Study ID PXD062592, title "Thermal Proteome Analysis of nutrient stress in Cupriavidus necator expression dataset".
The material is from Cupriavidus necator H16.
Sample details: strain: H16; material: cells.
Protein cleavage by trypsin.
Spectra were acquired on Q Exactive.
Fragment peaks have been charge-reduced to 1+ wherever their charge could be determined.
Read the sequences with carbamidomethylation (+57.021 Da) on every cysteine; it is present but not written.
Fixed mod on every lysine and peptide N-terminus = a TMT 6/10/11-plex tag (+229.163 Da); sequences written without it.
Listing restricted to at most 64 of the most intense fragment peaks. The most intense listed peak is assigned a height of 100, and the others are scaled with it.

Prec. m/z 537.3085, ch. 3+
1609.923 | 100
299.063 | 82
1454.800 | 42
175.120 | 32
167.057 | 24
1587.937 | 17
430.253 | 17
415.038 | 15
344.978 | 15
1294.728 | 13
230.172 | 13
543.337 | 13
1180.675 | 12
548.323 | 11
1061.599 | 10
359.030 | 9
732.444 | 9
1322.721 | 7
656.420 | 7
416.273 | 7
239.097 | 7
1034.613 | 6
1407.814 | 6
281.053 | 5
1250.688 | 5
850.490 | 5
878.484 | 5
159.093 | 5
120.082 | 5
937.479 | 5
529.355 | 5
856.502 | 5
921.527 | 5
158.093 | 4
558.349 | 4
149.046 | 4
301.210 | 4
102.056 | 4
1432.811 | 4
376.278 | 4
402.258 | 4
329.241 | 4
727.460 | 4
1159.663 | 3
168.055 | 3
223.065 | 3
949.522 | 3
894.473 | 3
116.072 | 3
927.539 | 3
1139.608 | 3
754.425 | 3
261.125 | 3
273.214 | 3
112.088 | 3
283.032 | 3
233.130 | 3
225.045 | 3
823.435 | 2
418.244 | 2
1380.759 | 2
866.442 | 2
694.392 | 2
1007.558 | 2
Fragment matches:
y1 175.120
y4 548.323
y6 732.444
y10 1180.675
b1 301.210
b2 430.253
b3 543.337
b4 656.420
b5 727.460
b6 878.484
b7 949.522
b9 1159.663
b10 1322.721
y1-NH3 158.093
y7-NH3 866.442
y8-NH3 937.479
a1 273.214
a2 402.258
a6 850.490
a7 921.527
a10 1294.728
precursor 1609.923
imm E 102.056
imm R-NH3 112.088
tag ion 230.172
Call: AEILAEALPYIR with a sodium ion in place of a proton (+21.982 Da); the site is not settled [0.90]
From protein: Acetylglutamate kinase (argB, Q0KF61)
Protein positions: 22-33
Measured neutral mass: 1608.904 Da